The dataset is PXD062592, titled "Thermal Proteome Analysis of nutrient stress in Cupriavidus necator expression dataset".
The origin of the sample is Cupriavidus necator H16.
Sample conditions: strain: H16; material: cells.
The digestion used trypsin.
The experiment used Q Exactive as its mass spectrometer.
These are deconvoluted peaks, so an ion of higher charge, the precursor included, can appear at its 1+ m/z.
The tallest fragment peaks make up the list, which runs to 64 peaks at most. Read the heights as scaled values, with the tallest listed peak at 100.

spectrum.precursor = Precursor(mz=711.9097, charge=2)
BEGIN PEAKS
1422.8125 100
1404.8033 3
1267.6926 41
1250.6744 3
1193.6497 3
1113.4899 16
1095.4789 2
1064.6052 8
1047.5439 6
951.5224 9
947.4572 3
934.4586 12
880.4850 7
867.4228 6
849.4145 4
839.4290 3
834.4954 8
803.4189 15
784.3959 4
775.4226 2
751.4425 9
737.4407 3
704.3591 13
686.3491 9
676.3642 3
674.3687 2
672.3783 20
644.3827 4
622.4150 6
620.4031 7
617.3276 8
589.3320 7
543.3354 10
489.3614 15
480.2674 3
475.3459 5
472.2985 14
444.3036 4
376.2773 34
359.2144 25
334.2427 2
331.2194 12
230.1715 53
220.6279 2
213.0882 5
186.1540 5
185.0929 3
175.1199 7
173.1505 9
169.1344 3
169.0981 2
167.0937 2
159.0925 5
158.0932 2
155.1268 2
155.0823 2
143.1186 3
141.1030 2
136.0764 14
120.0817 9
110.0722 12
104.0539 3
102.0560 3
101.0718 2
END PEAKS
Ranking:
- [+229.1629]-ELAEMMLK[+229.1629] | 99%
Modifications: a TMT 6/10/11-plex tag on the N-terminus and a TMT 6/10/11-plex tag on K8; Molecular formula: C57[13C]8H113N11[15N]2O17S2; Theoretical neutral mass: 1421.8028 Da; Precursor mass error: +1.4 ppm; Bonds covered: 7 of 7; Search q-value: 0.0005; Stretches of unproven order: none
Annotated peaks:
- 1422.81: precursor
- 230.17: intact tag
- 376.28: y1
- 359.21: b1
- 672.38: b4
- 489.36: y2
- 803.42: b5
- 472.30: b2
- 331.22: a1
- 934.46: b6
- 543.34: b3
- 751.44: y4
- 951.52: y6
- 1064.61: y7
- 620.40: y3
- 880.49: y5
- 1047.54: b7
- 444.30: a2
- 644.38: a4
- 102.06: imm(E)
- 104.05: imm(M)
- 775.42: a5